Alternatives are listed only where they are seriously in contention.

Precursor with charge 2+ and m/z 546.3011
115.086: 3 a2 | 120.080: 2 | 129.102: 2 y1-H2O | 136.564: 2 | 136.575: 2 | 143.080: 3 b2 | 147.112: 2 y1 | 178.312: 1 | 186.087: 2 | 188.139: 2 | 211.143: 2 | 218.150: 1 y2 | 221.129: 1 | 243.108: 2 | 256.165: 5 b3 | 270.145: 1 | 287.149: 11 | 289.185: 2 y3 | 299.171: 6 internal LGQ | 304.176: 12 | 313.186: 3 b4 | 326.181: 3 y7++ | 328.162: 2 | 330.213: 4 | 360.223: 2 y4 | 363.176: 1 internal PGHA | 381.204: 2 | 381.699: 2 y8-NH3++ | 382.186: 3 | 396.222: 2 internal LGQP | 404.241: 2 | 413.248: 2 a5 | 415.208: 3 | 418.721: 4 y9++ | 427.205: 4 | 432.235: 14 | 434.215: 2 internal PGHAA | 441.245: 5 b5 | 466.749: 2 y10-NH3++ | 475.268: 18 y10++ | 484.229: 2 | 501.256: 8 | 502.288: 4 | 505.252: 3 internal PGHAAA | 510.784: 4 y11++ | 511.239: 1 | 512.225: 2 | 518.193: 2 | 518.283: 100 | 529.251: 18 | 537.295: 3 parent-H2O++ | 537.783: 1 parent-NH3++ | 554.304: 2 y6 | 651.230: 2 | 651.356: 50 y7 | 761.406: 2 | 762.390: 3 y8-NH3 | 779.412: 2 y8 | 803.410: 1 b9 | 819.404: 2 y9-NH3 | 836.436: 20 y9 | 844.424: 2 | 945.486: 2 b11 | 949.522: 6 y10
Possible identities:
1. AALGQPGHAAAK: firm
Precursor mass error: -0.6 ppm

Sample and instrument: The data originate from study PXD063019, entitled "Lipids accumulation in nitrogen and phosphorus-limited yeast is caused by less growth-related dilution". The study's record names Yarrowia lipolytica and Rhodotorula toruloides. Recorded for this sample: strain: IFO0880; material: cells; method: label-free data-dependent acquisition, Orbitrap Fusion Lumos. Proteolytic enzyme: trypsin. Precursor fragmentation: HCD.